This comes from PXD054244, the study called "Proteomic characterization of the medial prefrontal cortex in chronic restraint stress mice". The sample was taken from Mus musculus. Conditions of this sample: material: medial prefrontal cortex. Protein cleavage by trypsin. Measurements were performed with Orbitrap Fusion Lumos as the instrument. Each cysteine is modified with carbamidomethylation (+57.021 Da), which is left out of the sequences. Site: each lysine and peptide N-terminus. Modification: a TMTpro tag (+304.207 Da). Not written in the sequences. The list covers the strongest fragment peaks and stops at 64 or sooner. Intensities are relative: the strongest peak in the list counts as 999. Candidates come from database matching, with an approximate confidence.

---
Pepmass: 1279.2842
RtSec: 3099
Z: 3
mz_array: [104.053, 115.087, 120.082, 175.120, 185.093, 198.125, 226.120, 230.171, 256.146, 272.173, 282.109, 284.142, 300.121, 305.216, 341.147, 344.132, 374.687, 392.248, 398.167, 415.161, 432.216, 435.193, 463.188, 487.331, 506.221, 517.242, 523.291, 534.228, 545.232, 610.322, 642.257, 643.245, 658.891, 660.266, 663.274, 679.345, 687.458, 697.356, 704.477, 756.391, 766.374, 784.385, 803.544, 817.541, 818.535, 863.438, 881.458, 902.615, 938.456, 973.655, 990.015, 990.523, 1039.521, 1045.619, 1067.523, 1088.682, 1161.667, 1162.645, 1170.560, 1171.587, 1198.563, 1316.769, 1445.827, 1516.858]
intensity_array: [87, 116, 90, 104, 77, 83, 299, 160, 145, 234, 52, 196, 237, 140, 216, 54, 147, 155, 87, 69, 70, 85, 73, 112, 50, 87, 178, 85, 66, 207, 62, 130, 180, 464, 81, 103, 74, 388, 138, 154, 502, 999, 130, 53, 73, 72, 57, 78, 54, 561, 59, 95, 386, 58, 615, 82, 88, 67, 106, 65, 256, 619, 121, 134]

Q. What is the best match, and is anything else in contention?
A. SMSSSPWMPQDGFDPSDYAEPMDAVVKPR (confidence 99%)

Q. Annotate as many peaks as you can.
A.
104.05  immonium M
120.08  immonium F
175.12  y1
185.09  internal SP
198.13  internal PQ-CO
226.12  internal PQ
256.15  internal PW-CO
272.17  y2
282.11  internal DPS-H2O
284.14  internal PW
300.12  internal DPS
305.22  intact tag
341.15  internal PQD
344.13  internal PMD
392.25  b1
398.17  internal PQDG
463.19  internal PSDY
487.33  y6++
523.29  b2
610.32  b3
658.89  y9++
660.27  internal PQDGFD
679.35  b4-H2O
687.46  y3-NH3
697.36  b4
704.48  y3
756.39  a5
766.37  b5-H2O
784.39  b5
803.54  y4
863.44  b6-H2O
902.62  y5
973.66  y6
990.02  y15++
990.52  y15++ isotope
1039.52  a7
1067.52  b7
1088.68  y7
1170.56  a8
1198.56  b8
1316.77  y9
1445.83  y10
1516.86  y11